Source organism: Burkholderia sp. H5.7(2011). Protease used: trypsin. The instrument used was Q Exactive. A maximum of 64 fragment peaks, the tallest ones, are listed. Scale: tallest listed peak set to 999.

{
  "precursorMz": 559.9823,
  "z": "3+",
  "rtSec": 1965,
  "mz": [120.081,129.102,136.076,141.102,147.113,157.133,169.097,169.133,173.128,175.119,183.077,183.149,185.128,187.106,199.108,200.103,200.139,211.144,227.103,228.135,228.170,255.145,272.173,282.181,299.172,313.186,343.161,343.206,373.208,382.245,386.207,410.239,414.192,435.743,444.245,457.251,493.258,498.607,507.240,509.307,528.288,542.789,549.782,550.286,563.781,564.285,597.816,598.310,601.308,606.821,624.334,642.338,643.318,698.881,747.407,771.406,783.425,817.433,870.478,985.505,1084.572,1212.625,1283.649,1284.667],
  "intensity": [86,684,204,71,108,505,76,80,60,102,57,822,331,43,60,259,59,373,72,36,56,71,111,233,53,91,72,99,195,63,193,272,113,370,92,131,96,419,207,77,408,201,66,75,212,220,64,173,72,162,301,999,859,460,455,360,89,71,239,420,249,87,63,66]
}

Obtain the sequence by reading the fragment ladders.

Precursor: m/z 559.9823; charge: 3+; neutral mass: 1676.925 Da.

y ions in order from the C-terminus, measured from water plus a proton (19.018):
y1 175.119: +156.101 = R
y2 272.173: +97.054 = P
y3 343.206: +71.033 = A
y4 457.251: +114.045 = N
y5 528.288: +71.037 = A
y6 643.318: +115.030 = D
y7 771.406: +128.088 = K
y8 870.478: +99.072 = V
y9 985.505: +115.027 = D
y10 1084.572: +99.067 = V
y11 1212.625: +128.053 = Q
From the final y ion to the whole peptide (MH+): 465.31 = unidentified residues

b series from the N-terminal end, starting value H+ (1.007):
b2 185.128: +184.121 = a gap consistent with A + L/I
b3 282.181: +97.053 = P

Between the cleavages of b 282.181 and y 1212.625, by the precursor mass: 184.13 = a gap consistent with A + L/I

These singly charged ions give only part of the sequence: [184.121 Da]P[184.13 Da]QVDVKDANAPR.

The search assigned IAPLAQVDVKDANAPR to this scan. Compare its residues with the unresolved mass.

184.121: IA, 184.121 by calculation
184.13: LA, 184.121 by calculation
Total: 1676.921 Da calculated, 1676.925 Da from the precursor.

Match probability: 0.99
Ion assignments:
642.338 y12++
643.318 y6+
183.149 int. PL-CO
157.133 a2+
698.881 y13++
747.407 y14++
985.505 y9+
498.607 y14+++
528.288 y5+
211.144 int. PL
435.743 y8++
771.406 y7+
185.128 b2+
624.334 int. PLAQVD
410.239 int. PLAQ
200.103 int. AQ
1084.572 y10+
870.478 y8+
282.181 b3+
542.789 y10++
386.207 y7++
598.310 y11-NH3++
606.821 y11++
457.251 y4+
272.173 y2+
175.119 y1+
343.206 y3+
493.258 y9++
313.186 int. LAQ
1212.625 y11+
509.307 b10-H2O++
169.097 int. AP
343.161 int. QVD
255.145 y2-NH3+
141.102 int. AP-CO
597.816 y11-H2O++
200.139 int. QV-CO
228.170 int. VK
299.172 int. AQV
228.135 int. QV